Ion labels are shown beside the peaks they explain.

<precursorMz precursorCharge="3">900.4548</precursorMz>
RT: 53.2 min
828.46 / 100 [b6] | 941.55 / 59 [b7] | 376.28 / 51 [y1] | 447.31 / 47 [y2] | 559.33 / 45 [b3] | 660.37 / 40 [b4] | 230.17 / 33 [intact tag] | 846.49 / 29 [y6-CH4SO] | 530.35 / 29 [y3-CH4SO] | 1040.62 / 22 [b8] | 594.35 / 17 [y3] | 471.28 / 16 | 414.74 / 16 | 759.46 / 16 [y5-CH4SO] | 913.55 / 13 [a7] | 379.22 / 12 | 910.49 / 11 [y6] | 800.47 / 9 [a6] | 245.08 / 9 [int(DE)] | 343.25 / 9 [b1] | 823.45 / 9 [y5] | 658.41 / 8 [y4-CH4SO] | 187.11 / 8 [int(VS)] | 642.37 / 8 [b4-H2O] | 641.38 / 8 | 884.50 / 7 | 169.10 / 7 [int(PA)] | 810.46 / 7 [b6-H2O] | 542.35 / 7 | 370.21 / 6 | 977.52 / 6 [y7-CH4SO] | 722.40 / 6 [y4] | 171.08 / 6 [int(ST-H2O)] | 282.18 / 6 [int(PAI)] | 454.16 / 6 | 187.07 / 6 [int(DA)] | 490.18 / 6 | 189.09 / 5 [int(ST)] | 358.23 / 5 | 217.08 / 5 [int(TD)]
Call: (+229.16)-LTDTPAIVSTDADEMSTQM(+15.99)AK(+229.16)
Match confidence: 99%
Other contenders: none
Modifications: a TMT 6/10/11-plex tag on the N-terminus, oxidation on M19 and a TMT 6/10/11-plex tag on K21; Molecular formula: C107[13C]8H193N25[15N]2O42S2; Monoisotopic mass: 2698.3447 Da; Precursor mass error: -0.8 ppm; Explained intensity: 88%; Backbone bonds with an ion: 12 of 20; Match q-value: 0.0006

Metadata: The proteins underwent trypsin digestion.